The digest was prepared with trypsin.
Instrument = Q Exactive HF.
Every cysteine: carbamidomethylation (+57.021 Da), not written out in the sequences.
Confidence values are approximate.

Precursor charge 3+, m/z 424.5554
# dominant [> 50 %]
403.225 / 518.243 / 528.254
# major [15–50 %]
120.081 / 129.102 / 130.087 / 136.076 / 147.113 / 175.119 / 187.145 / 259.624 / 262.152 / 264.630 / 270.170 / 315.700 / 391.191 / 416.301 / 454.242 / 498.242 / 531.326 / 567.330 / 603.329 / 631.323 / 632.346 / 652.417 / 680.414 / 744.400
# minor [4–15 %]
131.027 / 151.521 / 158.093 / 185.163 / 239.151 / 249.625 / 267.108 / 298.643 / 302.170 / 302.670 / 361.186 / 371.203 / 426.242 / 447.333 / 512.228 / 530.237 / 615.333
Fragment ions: y4+ (528.254), prec-CH4SO+++ (403.225), b4+ (518.243), y1+ (175.119), y4++ (264.630), b5+ (631.323), y3+ (391.191), y2+ (262.152), a5+ (603.329), b5-CH4SO+ (567.330), b4-CH4SO+ (454.242), b6-CH4SO+ (680.414), b4++ (259.624), b6+ (744.400), b3+ (371.203), y1-NH3+ (158.093), HE internal (267.108), b2-NH3+ (239.151)
Interpretation: VRDM(+15.99)IIHESR (prob. 0.99)
PTMs: oxidation on M4; Intensity explained: 57%; Neutral mass: 1270.644 Da